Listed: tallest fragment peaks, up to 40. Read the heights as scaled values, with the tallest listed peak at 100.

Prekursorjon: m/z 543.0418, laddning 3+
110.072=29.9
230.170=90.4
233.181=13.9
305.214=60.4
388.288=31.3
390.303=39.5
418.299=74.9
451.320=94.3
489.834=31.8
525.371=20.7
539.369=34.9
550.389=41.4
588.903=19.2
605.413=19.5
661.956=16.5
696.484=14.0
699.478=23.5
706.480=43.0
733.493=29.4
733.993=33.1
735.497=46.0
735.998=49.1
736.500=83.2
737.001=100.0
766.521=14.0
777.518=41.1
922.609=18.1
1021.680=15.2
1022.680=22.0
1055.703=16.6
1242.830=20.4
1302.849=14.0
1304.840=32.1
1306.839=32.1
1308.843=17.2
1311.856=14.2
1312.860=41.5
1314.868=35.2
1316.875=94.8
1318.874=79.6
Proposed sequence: (tmtpro)-IK(tmtpro)AGVVK(tmtpro), probability 0.99
Modified residues: a TMTpro tag on the N-terminus, a TMTpro tag on K2 and a TMTpro tag on K7 | Molecular formula: C57[13C]21H138N12[15N]6O17 | Calculated mass: 1626.1014 Da | Precursor mass error: +1.3 ppm | Matched intensity: 32% | Measured neutral mass: 1626.104 Da
Ions assigned: y1 at 451.32, y2 at 550.39, y4 at 706.48, y5 at 777.52, y6++ at 605.41, b1 at 418.30, b4++ at 489.83, b5++ at 539.37, b6++ at 588.90, a1 at 390.30, cleaved tag at 305.21

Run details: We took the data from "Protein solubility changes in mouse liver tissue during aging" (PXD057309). The sample is from Mus musculus. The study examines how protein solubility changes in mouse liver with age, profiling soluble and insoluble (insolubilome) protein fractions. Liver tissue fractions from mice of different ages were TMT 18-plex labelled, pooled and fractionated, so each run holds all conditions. Recorded for this sample: run type: fraction series; material: liver; fraction: 15. The digestion used trypsin. The spectra come from Orbitrap Exploris 480, and fragmentation was by HCD.